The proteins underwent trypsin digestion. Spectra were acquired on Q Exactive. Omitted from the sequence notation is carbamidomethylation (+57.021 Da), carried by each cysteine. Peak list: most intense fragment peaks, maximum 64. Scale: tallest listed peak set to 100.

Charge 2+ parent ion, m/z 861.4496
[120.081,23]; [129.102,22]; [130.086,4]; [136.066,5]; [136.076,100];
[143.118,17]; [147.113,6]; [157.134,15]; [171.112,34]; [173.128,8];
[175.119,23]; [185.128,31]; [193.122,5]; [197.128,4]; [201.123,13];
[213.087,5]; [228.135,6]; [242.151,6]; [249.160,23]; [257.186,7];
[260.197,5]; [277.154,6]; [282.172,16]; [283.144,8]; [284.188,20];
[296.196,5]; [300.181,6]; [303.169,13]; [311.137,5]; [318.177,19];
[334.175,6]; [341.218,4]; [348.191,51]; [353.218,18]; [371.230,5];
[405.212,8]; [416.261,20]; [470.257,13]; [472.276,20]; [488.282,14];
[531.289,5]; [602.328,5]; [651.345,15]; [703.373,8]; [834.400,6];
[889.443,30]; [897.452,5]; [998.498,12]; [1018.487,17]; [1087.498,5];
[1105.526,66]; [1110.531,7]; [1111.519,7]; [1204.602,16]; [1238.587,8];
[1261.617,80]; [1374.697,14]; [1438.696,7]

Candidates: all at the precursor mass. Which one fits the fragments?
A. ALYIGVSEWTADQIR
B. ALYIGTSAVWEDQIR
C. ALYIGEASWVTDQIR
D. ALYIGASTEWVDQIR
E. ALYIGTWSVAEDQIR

A - ALYIGVSEWTADQIR.

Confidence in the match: high
Identified fragments:
| m/z | ion |
|---|---|
| 136.08 | immonium Y |
| 143.12 | internal-IG-CO |
| 157.13 | a2 |
| 171.11 | internal-IG |
| 175.12 | y1 |
| 185.13 | b2 |
| 242.15 | internal-QI |
| 249.16 | internal-LY-CO |
| 277.15 | internal-LY |
| 334.18 | internal-YIG |
| 348.19 | b3 |
| 416.26 | y3 |
| 531.29 | y4 |
| 602.33 | y5 |
| 703.37 | y6 |
| 889.44 | y7 |
| 1018.49 | y8 |
| 1105.53 | y9 |
| 1204.60 | y10 |
| 1261.62 | y11 |
| 1374.70 | y12 |